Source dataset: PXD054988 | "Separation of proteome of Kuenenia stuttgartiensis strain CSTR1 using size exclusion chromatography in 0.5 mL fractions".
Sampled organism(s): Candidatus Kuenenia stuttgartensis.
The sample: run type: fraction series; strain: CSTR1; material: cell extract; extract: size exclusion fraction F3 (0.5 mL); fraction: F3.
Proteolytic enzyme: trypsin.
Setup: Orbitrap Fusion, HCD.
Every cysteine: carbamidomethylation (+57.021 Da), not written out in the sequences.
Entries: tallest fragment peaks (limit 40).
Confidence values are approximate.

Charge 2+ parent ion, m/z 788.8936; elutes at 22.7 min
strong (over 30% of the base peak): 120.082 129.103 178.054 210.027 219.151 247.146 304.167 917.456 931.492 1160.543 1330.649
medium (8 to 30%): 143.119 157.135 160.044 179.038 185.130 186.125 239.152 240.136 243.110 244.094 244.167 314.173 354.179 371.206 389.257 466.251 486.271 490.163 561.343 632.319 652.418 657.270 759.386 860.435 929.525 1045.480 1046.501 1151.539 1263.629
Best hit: FVGLNEGTCLNQKP (confident)
Modifications: only the fixed ones
Elemental formula: C68H109N19O22S
Mass error: +0.7 ppm
Backbone bonds with an ion: 9 of 13
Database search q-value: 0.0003
Source protein: DNA-directed RNA polymerase subunit beta (rpoB, Q1Q128)
Neutral mass: 1575.773 Da
Specificity: one end was not made by the enzyme
Stretches of unproven order: F1-V2, C9-L10, N11-Q12, K13-P14
Fragment annotation: 244.167 y2 +KP, 486.271 y4 +NQ, 759.386 y6 +CL, 860.435 y7 +T, 917.456 y8 +G, 1046.501 y9 +E, 1160.543 y10 +N, 1330.649 y12 +GL, 247.146 b2 +FV, 304.167 b3 +G, 219.151 a2, 243.110 int(NQ), 244.094 int(NE), 371.206 int(NQK), 120.082 immonium F